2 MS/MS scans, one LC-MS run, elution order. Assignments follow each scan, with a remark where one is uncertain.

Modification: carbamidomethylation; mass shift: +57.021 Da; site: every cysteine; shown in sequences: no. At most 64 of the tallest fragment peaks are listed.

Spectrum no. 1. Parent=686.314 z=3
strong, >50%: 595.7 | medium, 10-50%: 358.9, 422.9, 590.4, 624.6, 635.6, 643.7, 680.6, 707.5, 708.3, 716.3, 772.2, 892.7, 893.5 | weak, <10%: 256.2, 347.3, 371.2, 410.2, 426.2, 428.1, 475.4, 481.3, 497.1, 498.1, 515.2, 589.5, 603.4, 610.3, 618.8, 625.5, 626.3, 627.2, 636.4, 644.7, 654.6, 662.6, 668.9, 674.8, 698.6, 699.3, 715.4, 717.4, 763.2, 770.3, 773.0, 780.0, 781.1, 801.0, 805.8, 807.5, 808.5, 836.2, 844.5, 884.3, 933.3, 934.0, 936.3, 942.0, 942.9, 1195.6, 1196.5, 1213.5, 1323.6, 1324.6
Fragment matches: 256.2 = b3-H2O | 347.3 = y3 | 358.9 = y7^2 | 422.9 = y9^2 | 426.2 = b5-H2O | 475.4 = y4 | 497.1 = b6-H2O | 498.1 = b6-H2O iso1 | 515.2 = b6 | 595.7 = y19^3 | 603.4 = y6 | 624.6 = y20^3 | 635.6 = y13^2 or b14^2 | 643.7 = y21^3 | 680.6 = parent-H2O^3 | 707.5 = y15^2 | 716.3 = y7 | 717.4 = y7 iso1 | 772.2 = y16^2 | 807.5 = y17^2 | 844.5 = y9 | 892.7 = y19^2 | 942.0 = b21^2 | 1213.5 = b13
Possible sequences: {"EGSP(ox)GAEGSPGRDGAP(ox)GAKGDR": "70%"}
Observed mass: 2055.920 Da

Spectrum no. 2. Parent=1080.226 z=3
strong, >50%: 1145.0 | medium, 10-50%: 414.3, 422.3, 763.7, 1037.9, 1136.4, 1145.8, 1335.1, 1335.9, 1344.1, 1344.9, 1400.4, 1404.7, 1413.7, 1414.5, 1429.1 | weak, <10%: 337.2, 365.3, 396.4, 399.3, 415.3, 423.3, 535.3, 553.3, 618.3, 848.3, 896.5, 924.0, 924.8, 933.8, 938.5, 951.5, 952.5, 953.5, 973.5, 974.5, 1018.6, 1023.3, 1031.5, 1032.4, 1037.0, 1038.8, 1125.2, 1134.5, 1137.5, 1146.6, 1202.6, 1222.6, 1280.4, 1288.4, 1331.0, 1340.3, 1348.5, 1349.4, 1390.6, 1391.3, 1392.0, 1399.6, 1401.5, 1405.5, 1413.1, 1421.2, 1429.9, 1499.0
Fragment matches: 365.3 = b4-H2O | 414.3 = y4 | 415.3 = y4 iso1 | 422.3 = b5-H2O | 535.3 = b6-H2O | 553.3 = b6 | 618.3 = y6 | 763.7 = y24^3 | 848.3 = y18^2 | 896.5 = y28^3 | 951.5 = b10 | 952.5 = b10 iso1 | 973.5 = y10 | 974.5 = y10 iso1 | 1145.0 = y24^2 | 1344.1 = y28^2 | 1391.3 = y29-H2O^2 | 1400.4 = y29^2 | 1404.7 = b30-H2O^2 or b30-NH3^2 | 1429.1 = y30^2
Possible sequences: {"EGPVGLP(ox)GIDGRP(ox)GPIGPAGPRGEAGNIGFP(ox)GPK": "35%"}
Observed mass: 3237.656 Da

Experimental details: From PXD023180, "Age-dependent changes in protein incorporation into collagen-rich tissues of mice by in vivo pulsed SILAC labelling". Source species: Mus musculus. Experimental condition: treatment: pulsed SILAC heavy lysine diet. Proteins were cut into peptides with trypsin. Fragmentation type: CID. Fragment masses are of low resolution, good to about 0.5 m/z.